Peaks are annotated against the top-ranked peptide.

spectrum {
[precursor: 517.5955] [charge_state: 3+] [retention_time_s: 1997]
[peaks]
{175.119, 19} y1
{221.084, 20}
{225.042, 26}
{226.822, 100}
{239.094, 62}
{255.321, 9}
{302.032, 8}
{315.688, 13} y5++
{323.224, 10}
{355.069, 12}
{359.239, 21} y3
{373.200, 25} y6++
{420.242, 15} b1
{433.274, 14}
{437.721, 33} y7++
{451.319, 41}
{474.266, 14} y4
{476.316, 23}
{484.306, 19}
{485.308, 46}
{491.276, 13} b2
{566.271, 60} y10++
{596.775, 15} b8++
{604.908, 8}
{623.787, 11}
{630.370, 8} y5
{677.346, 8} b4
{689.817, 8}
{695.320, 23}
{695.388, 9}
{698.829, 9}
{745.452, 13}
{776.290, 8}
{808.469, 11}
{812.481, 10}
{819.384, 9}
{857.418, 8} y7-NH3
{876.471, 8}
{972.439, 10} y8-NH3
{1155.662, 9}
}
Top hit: [+304.2071]-N[+0.9840]AADEDRDALR
Posterior probability: 99%
Chemical formula: C56[13C]7H104N18[15N]2O25
Cleavages seen: 8 of 10
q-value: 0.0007
Measured neutral mass: 1549.765 Da

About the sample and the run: The proteins had been digested by trypsin. Which instrument? Orbitrap Fusion Lumos.